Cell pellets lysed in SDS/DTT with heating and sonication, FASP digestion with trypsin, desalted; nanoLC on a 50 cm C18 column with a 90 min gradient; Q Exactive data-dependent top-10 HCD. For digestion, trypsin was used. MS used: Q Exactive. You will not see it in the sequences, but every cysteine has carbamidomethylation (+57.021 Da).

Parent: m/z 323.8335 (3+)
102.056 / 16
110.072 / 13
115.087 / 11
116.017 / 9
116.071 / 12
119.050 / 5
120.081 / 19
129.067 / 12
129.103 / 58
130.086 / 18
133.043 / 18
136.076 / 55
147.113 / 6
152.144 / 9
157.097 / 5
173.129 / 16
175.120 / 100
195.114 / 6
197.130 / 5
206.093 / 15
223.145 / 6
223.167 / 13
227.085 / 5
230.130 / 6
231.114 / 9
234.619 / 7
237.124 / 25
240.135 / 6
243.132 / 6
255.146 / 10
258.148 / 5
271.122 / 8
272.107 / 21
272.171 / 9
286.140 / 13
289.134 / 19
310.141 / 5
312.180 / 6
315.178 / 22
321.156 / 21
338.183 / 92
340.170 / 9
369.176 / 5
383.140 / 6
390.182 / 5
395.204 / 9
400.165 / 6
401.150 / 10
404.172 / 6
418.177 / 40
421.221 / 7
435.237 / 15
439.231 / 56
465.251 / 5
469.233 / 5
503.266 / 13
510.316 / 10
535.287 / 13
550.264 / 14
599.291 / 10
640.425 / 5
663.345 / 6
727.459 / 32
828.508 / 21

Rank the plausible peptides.
CKELTYR
Estimated confidence: very strong, 98%

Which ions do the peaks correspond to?
ion	m/z
E immonium	102.056
a1	133.043
Y immonium	136.076
y1	175.120
KE-H2O internal	240.135
KE internal	258.148
b2-H2O	271.122
b2-NH3	272.107
b2	289.134
y2-NH3	321.156
y2	338.183
a3	390.182
b3-H2O	400.165
b3-NH3	401.150
b3	418.177
y3-H2O	421.221
y3	439.231
y4-NH3	535.287
y5-H2O	663.345